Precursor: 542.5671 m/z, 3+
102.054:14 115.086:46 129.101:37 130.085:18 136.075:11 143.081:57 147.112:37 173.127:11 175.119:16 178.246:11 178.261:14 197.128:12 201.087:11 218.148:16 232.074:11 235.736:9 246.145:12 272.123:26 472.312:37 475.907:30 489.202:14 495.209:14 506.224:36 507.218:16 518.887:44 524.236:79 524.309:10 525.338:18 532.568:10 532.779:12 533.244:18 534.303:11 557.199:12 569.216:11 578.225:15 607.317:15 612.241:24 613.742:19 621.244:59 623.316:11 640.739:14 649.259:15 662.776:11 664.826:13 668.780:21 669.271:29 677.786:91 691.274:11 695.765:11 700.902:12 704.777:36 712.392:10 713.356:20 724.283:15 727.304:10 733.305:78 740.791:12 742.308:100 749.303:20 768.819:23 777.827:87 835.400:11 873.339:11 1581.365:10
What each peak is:
y1 +K	147.112
y2 +A	218.148
y5 +YNQ	623.316
y7 +PD[Cation:Ca]	873.339
y11^2	621.244
y12^2 +L	677.786
y13^2 +E	742.308
y13^3	495.209
y14^2 +A	777.827
y14^3	518.887
b2 +AA	143.081
b3 +E	272.123
b12^2	640.739
b13^2 +Q	704.777
y1-H2O	129.101
y1-NH3	130.085
y10-NH3^2	569.216
y11-H2O^2	612.241
y12-H2O^2	668.780
y12-NH3^2	669.271
y13-H2O^2	733.305
y14-H2O^2	768.819
b13-H2O^2	695.765
a2	115.086
int AE	201.087
immonium E	102.054
immonium Y	136.075
Best candidate: AAELSGSHPDYNQAK with a calcium ion in place of two protons (+37.947 Da); the site is not settled
Certainty: 90%

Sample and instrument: Recorded for this sample: organism: Saccharomyces cerevisiae. Enzyme: trypsin. The technique used to fragment the peptides was HCD.